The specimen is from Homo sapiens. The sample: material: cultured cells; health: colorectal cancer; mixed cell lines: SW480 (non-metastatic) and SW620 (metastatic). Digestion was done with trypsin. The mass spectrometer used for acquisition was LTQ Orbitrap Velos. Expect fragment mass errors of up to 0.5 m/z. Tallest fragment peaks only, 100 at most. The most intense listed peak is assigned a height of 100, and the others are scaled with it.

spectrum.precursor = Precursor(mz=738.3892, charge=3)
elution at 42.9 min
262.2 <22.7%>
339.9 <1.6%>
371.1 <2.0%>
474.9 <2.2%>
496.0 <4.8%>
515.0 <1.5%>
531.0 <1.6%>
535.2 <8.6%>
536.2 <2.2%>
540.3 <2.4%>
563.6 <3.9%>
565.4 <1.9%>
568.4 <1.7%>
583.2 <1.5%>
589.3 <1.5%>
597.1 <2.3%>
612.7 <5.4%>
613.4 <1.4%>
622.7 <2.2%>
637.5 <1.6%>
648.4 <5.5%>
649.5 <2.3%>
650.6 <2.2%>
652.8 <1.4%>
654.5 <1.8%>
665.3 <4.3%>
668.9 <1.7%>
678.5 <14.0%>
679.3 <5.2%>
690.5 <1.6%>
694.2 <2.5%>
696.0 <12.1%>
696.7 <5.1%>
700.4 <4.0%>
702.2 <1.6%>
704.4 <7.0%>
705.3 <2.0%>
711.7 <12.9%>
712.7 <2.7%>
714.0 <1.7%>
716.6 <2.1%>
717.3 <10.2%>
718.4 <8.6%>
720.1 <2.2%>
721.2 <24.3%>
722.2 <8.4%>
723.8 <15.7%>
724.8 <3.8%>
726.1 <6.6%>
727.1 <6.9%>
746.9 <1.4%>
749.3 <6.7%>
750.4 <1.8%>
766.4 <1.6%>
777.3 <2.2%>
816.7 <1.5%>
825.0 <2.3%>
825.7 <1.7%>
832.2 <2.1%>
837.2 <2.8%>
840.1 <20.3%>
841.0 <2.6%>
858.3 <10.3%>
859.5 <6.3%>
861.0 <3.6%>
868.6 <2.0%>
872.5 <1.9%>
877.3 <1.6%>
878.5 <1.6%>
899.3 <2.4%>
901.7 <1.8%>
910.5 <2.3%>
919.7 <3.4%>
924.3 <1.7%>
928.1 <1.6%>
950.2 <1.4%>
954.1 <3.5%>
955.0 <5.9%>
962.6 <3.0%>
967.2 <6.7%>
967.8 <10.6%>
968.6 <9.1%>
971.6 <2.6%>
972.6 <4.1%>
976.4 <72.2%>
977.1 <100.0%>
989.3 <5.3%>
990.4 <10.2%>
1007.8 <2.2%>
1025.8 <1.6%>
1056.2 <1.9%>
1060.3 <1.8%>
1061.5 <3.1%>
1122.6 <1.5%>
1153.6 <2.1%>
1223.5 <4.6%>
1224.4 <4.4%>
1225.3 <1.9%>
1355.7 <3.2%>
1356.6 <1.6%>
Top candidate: TLRGHLAKIYAMHWGTDSR
Reliability: 99%
PTMs: none | Monoisotopic mass: 2212.1324 Da | Precursor error: +6.0 ppm | Bond coverage: 10 of 18 | Neutral mass: 2212.146 Da | Residues whose order the peaks leave open: T1-R3, G4-H5, L6-A7, K8-I9, G15-D17, S18-R19
Annotated peaks:
* 262.2 = y2
* 535.2 = y5
* 721.2 = y6
* 858.3 = y7
* 989.3 = y8
* 1223.5 = y10
* 825.0 = y14^2
* 371.1 = b3
* 749.3 = b7
* 990.4 = b9
* 496.0 = b9^2
* 1153.6 = b10
* 1355.7 = b12
* 840.1 = b14^2
* 976.4 = b17^2
* 723.8 = y12-H2O^2
* 678.5 = b12^2 or b6
* 967.8 = b17-H2O^2 or b17-NH3^2
* 536.2 = y5 M+1
* 722.2 = y6 M+1
* 750.4 = b7 M+1
* 1224.4 = y10 M+1
* 1356.6 = b12 M+1